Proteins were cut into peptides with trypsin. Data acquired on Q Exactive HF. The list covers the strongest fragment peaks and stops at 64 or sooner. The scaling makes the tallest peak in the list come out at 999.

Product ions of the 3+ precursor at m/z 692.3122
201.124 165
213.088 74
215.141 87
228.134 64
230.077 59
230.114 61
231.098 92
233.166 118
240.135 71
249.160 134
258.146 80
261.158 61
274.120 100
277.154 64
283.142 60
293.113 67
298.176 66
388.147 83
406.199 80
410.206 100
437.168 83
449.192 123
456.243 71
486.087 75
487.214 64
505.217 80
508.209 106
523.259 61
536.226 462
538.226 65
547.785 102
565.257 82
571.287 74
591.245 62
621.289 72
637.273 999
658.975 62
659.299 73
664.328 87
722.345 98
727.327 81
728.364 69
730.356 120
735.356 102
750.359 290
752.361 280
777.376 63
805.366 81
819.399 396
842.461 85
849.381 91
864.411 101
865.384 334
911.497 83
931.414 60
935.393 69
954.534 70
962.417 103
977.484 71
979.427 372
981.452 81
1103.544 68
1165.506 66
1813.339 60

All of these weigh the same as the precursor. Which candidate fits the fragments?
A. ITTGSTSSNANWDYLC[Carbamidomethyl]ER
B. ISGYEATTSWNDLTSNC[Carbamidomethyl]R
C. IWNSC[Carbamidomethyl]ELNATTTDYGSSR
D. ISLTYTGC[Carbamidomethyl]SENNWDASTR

Pick B, ISGYEATTSWNDLTSNC[Carbamidomethyl]R. Ion matches (b and y): 3 for A, 11 for B, 1 for C and 3 for D.

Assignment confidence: near certain
Fragment assignments: [(449.192, "y3 +NC[Carbamidomethyl]R"), (536.226, "y4 +S"), (637.273, "y5 +T"), (750.359, "y6 +L"), (865.384, "y7 +D"), (979.427, "y8 +N"), (1165.506, "y9 +W"), (201.124, "b2 +IS"), (258.146, "b3 +G"), (621.289, "b6 +YEA"), (722.345, "b7 +T"), (240.135, "b3-H2O"), (215.141, "internal LT"), (230.077, "internal ND"), (274.120, "internal SW"), (293.113, "internal YE"), (437.168, "internal SGYE")]